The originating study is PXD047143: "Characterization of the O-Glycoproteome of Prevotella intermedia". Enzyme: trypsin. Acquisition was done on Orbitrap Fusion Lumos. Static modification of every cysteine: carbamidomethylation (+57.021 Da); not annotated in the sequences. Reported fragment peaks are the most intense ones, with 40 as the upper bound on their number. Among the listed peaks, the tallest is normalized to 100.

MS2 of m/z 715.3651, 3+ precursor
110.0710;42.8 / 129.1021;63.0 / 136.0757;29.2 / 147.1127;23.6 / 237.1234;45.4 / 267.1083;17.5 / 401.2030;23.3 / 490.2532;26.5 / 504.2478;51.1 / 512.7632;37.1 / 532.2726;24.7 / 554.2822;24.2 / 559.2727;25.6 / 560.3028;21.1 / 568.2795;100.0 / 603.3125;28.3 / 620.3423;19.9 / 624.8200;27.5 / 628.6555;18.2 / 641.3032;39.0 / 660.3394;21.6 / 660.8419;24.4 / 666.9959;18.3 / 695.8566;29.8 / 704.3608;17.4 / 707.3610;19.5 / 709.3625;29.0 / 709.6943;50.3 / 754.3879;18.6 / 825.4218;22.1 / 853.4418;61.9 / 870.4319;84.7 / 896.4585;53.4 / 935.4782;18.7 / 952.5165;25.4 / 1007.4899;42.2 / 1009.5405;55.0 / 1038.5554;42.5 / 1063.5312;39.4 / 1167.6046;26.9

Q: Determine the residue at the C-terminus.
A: Lysine, symbol K.

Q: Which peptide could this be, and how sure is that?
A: ERLENIDHQIAALHNQDK
Estimated confidence: 0.99
Other contenders: none

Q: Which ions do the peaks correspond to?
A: immonium H at 110.0710 | y1-H2O at 129.1021 | y1 at 147.1127 | b9-H2O²⁺ at 559.2727 | y10-H2O²⁺ at 560.3028 | b9²⁺ at 568.2795 | b10²⁺ at 624.8200 | y5 at 641.3032 | b11²⁺ at 660.3394 | b11²⁺ M+1 at 660.8419 | b12²⁺ at 695.8566 | prec-H2O³⁺ at 709.3625 | prec-NH3³⁺ at 709.6943 | y6 at 754.3879 | y7 at 825.4218 | b7 at 870.4319 | y8 at 896.4585 | b8 at 1007.4899 | y9 at 1009.5405

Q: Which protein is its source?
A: TIGR00374 family protein (CTM46_08270, A0A2D3LLF6), residues 206 to 223 (other genes whose proteins hold it: 9).

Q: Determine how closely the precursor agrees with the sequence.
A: Calculated m/z: 715.3663; error: -1.7 ppm.

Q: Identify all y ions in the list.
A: y1, y5, y6, y7, y8 and y9.

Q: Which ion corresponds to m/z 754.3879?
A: The peak at m/z 754.3879 is y6: the last 6 residues (LHNQDK), charge 1+.